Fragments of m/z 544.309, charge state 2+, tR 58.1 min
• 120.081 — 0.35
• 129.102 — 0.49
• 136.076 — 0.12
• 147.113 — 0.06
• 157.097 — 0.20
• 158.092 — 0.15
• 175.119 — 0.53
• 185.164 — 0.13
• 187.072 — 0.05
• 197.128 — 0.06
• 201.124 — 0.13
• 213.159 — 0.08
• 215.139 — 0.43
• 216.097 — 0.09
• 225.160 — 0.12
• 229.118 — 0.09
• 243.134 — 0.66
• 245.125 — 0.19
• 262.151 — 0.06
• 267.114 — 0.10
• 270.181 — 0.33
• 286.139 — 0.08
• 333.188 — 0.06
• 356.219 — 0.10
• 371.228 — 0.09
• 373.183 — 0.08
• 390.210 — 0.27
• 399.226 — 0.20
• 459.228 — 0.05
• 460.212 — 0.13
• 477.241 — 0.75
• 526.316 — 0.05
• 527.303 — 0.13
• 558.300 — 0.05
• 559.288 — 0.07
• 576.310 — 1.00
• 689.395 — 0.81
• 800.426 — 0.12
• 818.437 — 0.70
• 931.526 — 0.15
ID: GVIEIVSGASR - 99%
Chemical formula: C46H82N14O16
Source protein: LexA repressor (lexA, B4EYR3)
Protein positions: 54-64
Species: Proteus mirabilis
Neutral mass: 1086.603 Da
Ions assigned:
a2 129.10
b2 157.10
y1-NH3 158.09
y1 175.12
int. VI-CO 185.16
int. VI 213.16
int. IE-CO 215.14
int. SGA 216.10
int. IE 243.13
y2-NH3 245.13
y2 262.15
b3 270.18
y3 333.19
int. IEI 356.22
a4 371.23
y4-NH3 373.18
y4 390.21
b4 399.23
y5-H2O 459.23
y5-NH3 460.21
y5 477.24
y6-H2O 558.30
y6-NH3 559.29
y6 576.31
y7 689.40
y8-H2O 800.43
y8 818.44
y9 931.53

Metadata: The study covers Candida albicans and Proteus mirabilis HI4320. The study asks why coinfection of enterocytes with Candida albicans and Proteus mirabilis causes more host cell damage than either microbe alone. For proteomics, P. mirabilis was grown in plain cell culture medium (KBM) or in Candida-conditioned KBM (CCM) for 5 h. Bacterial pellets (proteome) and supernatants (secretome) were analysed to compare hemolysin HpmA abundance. Conditions of this sample: strain: HI4320; medium: KBM cell culture medium; treatment: none (unconditioned medium); time: 5 h. Protein digestion was performed with trypsin. Acquired on Q Exactive HF.